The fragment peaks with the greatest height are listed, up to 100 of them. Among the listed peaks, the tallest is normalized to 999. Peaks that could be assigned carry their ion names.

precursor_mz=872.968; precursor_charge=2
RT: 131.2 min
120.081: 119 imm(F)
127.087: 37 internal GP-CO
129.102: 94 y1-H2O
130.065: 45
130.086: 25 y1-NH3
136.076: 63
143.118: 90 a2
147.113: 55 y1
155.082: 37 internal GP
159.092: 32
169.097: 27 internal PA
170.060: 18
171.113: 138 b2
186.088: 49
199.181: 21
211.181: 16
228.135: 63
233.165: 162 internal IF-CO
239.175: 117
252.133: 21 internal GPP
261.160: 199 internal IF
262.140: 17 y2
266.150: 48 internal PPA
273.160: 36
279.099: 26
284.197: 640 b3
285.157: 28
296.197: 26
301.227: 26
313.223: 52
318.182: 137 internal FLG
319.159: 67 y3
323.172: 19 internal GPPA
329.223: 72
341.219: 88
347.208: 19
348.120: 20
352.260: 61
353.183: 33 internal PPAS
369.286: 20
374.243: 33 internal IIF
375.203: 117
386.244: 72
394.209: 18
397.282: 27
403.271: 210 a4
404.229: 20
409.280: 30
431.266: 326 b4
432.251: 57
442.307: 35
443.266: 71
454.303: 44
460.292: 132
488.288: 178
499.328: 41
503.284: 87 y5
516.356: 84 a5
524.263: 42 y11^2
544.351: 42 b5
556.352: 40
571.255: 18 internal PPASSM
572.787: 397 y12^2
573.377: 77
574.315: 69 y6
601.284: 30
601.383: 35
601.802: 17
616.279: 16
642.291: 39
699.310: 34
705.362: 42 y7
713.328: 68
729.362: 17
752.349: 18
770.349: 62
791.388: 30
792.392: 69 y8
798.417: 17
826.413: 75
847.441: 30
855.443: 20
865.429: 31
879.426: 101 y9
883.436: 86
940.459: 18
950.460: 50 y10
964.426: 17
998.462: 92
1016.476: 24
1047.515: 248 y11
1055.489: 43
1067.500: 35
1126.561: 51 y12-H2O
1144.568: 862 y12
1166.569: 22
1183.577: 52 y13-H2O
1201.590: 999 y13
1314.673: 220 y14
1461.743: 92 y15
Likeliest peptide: GIIFLGPPASSMAALGDK
Posterior probability: 99%
Mods: none
Formula: C79H129N19O23S
Theoretical neutral mass: 1743.9229 Da
Share of listed intensity explained: 69%
Bond coverage: 15 of 17
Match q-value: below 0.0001
Residues whose order the peaks leave open: G1-I2, A14-L15

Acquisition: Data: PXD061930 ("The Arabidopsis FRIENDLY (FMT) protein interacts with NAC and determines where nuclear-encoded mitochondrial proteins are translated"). Species: Arabidopsis thaliana. Sample conditions: material: seedlings; time: 8 days growth, 6 h biotin labelling; medium: liquid medium; extract: streptavidin-purified biotinylated proteins, on-bead trypsin digest. Enzymatic digestion was performed using trypsin. The instrument was Q Exactive Plus.